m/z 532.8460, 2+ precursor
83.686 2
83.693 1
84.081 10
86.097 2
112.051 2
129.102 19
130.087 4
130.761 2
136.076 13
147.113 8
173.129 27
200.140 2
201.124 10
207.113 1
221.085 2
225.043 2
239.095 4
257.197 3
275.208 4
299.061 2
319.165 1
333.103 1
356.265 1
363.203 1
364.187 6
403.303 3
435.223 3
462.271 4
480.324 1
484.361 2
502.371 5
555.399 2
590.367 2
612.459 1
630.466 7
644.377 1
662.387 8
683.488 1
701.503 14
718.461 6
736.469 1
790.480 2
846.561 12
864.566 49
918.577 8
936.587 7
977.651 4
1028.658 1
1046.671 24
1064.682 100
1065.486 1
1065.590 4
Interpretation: SLYAKVKKK (99%)
PTMs: none
Monoisotopic mass: 1063.6754 Da
Precursor error: +2.0 ppm
Organism: Homo sapiens
Stretches of unproven order: none
Annotation: 147.113 (y1), 275.208 (y2), 403.303 (y3), 502.371 (y4), 630.466 (y5), 701.503 (y6), 864.566 (y7), 977.651 (y8), 201.124 (b2), 364.187 (b3), 435.223 (b4), 662.387 (b6), 790.480 (b7), 918.577 (b8), 129.102 (y1-H2O), 130.087 (y1-NH3), 257.197 (y2-H2O), 484.361 (y4-H2O), 644.377 (b6-H2O), 173.129 (a2), 1064.682 (prec), 200.140 (int AK), 356.265 (int KVK), 363.203 (int YAK), 462.271 (int YAKV), 84.081 (imm(K-NH3)), 86.097 (imm(L/I)), 136.076 (imm(Y))

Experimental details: Organism of origin: Homo sapiens. Sample details: material: lung tumor tissue; clinical group: non-small cell lung carcinoma; extract: MHC class I immunoprecipitation (W6/32), eluted peptides. Undigested sample; no protease applied. Instrument: orbitrap.